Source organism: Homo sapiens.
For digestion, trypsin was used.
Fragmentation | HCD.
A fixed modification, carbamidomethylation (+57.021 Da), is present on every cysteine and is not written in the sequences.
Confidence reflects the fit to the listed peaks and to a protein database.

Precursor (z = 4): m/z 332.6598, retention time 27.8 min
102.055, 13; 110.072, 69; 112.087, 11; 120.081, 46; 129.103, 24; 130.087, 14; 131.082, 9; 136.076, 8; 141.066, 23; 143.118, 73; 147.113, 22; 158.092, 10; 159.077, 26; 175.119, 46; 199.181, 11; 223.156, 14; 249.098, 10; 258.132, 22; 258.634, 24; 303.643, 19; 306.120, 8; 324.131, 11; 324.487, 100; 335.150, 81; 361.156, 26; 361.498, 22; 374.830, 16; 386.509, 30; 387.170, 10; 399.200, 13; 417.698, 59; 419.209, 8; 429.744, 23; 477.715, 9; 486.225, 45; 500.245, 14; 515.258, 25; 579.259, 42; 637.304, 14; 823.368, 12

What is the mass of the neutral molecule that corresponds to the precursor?
Using (m/z − 1.00728) × 4, the mass is 1326.610 Da.

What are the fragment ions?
{"102.055": "Imm-E", "110.072": "Imm-H", "112.087": "Imm-R-NH3", "143.118": "a2", "158.092": "y1-NH3", "175.119": "y1", "303.643": "y4²⁺", "306.120": "int(GEH-H2O)", "324.131": "int(GEH)", "324.487": "y7³⁺", "335.150": "y2", "361.156": "y5²⁺", "386.509": "y9³⁺", "417.698": "y6²⁺", "477.715": "y7-NH3²⁺", "486.225": "y7²⁺", "500.245": "int(IDRD)", "579.259": "y9²⁺"}

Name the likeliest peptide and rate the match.
AVGEHIDRDCR (99%)

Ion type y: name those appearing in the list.
y1, y2, y4, y5, y6, y7 and y9.

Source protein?
AN1-type zinc finger protein 2B (ZFAND2B, Q8WV99), residues 75 to 85.

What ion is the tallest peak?
Ion y7³⁺ is the peak at m/z 324.487: the last 7 residues (HIDRDCR), charge 3+.